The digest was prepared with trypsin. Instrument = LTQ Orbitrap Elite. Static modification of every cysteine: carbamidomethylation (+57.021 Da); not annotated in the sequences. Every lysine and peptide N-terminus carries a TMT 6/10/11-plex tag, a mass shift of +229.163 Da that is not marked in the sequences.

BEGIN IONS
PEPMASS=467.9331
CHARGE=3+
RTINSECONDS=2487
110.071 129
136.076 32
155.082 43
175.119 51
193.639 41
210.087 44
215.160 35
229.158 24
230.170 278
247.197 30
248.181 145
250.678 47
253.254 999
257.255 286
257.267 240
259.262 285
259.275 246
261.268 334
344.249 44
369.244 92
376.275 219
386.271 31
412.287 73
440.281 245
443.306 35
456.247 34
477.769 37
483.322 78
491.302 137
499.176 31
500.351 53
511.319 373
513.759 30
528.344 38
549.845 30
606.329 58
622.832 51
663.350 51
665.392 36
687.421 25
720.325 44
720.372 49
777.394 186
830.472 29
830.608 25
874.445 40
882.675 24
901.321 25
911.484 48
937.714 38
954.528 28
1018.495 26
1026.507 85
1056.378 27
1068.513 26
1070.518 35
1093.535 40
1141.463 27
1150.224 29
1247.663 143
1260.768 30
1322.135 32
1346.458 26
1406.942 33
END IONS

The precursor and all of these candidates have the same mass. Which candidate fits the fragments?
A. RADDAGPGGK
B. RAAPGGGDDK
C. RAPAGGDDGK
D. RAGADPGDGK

Answer B: RAAPGGGDDK. Ion types: b and y; matched: 7 for A, 15 for B, 9 for C and 6 for D.

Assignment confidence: 99%
Peak annotations:
| m/z | ion |
|---|---|
| 376.275 | y1 |
| 491.302 | y2 |
| 606.329 | y3 |
| 663.350 | y4 |
| 720.372 | y5 |
| 777.394 | y6 |
| 874.445 | y7 |
| 386.271 | b1 |
| 193.639 | b1^2 |
| 229.158 | b2^2 |
| 528.344 | b3 |
| 911.484 | b8 |
| 456.247 | b8^2 |
| 1026.507 | b9 |
| 513.759 | b9^2 |
| 440.281 | b2-NH3 |
| 511.319 | b3-NH3 |
| 665.392 | b5-NH3 |
| 500.351 | a3 |
| 499.176 | internal PGGGDD |
| 230.170 | intact tag |